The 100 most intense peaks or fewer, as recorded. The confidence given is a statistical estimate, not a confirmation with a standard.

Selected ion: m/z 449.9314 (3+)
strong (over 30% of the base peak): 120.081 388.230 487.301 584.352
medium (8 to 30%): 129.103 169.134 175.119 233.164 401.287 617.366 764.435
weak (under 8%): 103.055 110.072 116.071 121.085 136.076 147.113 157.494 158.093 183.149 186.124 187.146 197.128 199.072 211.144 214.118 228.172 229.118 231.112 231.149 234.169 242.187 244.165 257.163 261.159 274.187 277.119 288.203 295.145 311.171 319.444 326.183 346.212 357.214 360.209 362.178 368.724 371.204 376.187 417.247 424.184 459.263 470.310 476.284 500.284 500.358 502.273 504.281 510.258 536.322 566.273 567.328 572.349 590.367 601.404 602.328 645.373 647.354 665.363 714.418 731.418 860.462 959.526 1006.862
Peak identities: imm. F (120.08); imm. F M+1 (121.09); y(1)-NH3+ (158.09); internal PV-CO (169.13); y(1)+ (175.12); b(3)-H2O++ (186.12); internal PV (197.13); internal VN (214.12); internal KV (228.17); internal VE (229.12); a(2)+ (233.16); a(2)+ M+1 (234.17); internal LK (242.19); y(2)-NH3+ (257.16); b(2)+ (261.16); y(2)+ (274.19); internal EF (277.12); internal PVN (311.17); internal KVE (357.21); y(3)-NH3+ (371.20); internal VEF (376.19); y(3)+ (388.23); b(4)-H2O+ (470.31); y(4)+ (487.30); internal KVEF (504.28); y(5)-NH3+ (567.33); y(5)+ (584.35); b(5)+ (617.37); y(6)+ (731.42); b(6)+ (764.44); y(7)+ (860.46); y(8)+ (959.53)
Best match: FLKVEFPVNVR
Est. probability: 0.99
Calculated monoisotopic mass: 1346.7711 Da
Error: +1.0 ppm
Intensity explained: 81%
Bond coverage: 9 of 10
Order not shown by the fragments: F1-L2

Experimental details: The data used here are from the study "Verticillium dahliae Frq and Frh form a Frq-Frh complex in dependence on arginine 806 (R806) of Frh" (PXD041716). The sample material stems from Verticillium dahliae JR2. Conditions of this sample: strain: JR2; material: mycelium; medium: simulated xylem medium; time: 2 days; extract: GFP pull-down eluate. Protease used: trypsin. The instrument used was Q Exactive HF. Where isotope peaks gave a fragment's charge, it was converted to its singly charged m/z.